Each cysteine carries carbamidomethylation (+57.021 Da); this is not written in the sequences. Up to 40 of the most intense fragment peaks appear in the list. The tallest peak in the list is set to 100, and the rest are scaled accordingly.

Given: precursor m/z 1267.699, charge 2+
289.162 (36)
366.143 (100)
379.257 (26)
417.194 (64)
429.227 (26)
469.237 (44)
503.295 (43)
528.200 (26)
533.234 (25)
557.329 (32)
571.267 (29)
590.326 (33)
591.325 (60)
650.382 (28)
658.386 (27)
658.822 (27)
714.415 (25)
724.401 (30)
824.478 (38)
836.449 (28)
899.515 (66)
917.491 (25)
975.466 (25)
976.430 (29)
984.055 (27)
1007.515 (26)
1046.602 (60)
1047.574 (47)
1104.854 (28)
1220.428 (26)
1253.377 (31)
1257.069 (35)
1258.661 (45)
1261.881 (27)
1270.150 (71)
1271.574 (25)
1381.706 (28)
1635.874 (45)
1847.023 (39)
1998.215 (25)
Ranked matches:
- YPLEVLAIFDIVLMDIVSTINR [0.90]
Modified residues: none
Formula: C118H192N26O33S
Bonds covered: 6 of 21
Order not shown by the fragments: Y1-I8, D10-M14, D15-V17, T19-I20, N21-R22
Identified fragments:
289.162,y2
503.295,y4
590.326,y5
899.515,b8
917.491,y8
1046.602,b9
1635.874,y14

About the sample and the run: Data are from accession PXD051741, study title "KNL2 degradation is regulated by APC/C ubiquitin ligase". Sample species: Arabidopsis thaliana. Cleavage enzyme: trypsin. Spectra were acquired on maXis.